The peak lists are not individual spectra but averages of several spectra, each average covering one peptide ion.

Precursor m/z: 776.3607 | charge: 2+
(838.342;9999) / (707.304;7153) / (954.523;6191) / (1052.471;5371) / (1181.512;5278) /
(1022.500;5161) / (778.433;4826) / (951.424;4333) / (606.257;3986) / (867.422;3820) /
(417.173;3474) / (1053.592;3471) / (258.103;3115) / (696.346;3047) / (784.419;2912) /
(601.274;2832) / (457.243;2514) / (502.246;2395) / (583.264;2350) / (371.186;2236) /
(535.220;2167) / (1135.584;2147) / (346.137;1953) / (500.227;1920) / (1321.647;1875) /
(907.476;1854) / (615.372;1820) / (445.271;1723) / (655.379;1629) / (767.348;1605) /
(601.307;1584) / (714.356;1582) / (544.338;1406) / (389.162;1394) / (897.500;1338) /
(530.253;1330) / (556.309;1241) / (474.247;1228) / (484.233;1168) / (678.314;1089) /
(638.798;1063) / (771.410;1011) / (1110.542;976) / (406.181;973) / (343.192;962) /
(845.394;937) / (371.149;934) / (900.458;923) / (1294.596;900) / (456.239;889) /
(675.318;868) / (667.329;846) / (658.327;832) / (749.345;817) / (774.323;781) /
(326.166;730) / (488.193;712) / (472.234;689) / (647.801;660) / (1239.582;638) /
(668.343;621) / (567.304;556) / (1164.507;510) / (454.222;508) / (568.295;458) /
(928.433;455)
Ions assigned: {"y(3)": 406.181, "y(4)": 535.220, "y(5)": 606.257, "y(6)": 707.304, "y(7)": 838.342, "y(8)": 951.424, "y(9)": 1052.471, "y(10)": 1181.512, "y(11)": 1294.596, "y(11)^2": 647.801, "b(3)": 258.103, "b(4)": 371.186, "b(5)": 500.227, "b(6)": 601.274, "b(7)": 714.356, "b(8)": 845.394, "y(11)-18^2": 638.798, "b(6)-18": 583.264, "b(7)-18": 696.346, "b(9)-18": 928.433, "a(4)": 343.192, "a(5)": 472.234, "prec-18^2": 767.348}
Assignment: DAAIETLMTAEC(+57.02)AR
ID confidence: secure, 99%
Competing matches: n/a
Modified residues: carbamidomethylation on C12
Elemental formula: C62H106N18O24S2
Monoisotopic mass: 1550.7069 Da
Intensity explained: 47%
Bond coverage: 9 of 13

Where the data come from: This one is from Zea mays. Fragmentation by CID.